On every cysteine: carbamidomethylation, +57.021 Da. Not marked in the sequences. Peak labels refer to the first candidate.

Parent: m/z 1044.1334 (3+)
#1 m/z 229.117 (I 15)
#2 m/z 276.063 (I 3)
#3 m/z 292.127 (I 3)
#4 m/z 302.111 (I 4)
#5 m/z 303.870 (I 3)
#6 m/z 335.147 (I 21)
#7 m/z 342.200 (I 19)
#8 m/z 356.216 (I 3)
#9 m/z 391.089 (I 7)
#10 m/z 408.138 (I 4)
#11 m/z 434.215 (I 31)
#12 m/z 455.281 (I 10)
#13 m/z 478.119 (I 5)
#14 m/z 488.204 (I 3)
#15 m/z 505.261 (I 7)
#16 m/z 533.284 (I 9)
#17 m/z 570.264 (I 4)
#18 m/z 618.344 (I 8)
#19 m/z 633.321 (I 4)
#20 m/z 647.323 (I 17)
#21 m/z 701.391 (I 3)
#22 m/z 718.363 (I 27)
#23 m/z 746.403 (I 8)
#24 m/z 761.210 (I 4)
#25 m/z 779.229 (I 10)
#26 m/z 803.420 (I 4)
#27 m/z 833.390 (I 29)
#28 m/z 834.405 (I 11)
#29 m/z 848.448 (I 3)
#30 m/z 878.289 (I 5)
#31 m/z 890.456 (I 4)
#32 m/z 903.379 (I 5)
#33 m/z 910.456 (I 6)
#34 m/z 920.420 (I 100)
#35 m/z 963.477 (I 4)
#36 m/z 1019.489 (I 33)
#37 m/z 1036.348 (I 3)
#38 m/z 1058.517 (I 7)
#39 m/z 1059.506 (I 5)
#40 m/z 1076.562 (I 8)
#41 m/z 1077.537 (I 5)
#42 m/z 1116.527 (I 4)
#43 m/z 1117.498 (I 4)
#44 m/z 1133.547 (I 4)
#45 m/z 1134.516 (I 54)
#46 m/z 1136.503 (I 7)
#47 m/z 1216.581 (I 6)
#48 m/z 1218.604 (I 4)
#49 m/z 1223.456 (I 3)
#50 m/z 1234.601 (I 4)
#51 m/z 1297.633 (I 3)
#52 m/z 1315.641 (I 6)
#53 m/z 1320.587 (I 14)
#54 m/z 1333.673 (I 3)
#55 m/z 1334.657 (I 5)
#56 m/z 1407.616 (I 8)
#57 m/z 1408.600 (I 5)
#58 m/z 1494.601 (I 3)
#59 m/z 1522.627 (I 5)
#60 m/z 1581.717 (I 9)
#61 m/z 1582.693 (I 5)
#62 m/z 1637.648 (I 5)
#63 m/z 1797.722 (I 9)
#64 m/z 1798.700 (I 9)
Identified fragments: 335.147 y2+ +CR, 434.215 y3+ +V, 533.284 y4+ +V, 647.323 y5+ +N, 718.363 y6+ +A, 833.390 y7+ +D, 920.420 y8+ +S, 1019.489 y9+ +V, 1134.516 y10+ +D, 1320.587 y11+ +W, 1407.616 y12+ +S, 1797.722 y15+ +CDD, 229.117 b2+ +VE, 342.200 b3+ +I, 455.281 b4+ +L, 618.344 b5+ +Y, 746.403 b6+ +Q, 803.420 b7+ +G, 890.456 b8+ +S, 1133.547 b10+ +WG, 1234.601 b11+ +T, 1333.673 b12+ +V, 1117.498 y10-NH3+, 1058.517 b9-H2O+, 1059.506 b9-NH3+, 1116.527 b10-NH3+, 1216.581 b11-H2O+, 1315.641 b12-H2O+, 276.063 int. CD, 292.127 int. YQ, 302.111 int. WD, 356.216 int. EIL, 391.089 int. CDD, 478.119 int. CDDS
Proposed peptide: VEILYQGSWGTVCDDSWDVSDANVVCR (very strong, 99%)
Chemical formula: C134H200N36O47S2
Monoisotopic mass: 3129.3808 Da
Matched intensity: 76%
Observed mass: 3129.378 Da

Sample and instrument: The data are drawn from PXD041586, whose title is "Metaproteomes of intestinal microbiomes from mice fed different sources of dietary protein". The sample: strain: C57BL/6J; material: feces; treatment: 20% casein protein diet. Proteolytic enzyme: trypsin. Instrument = Q Exactive HF; fragmentation = HCD.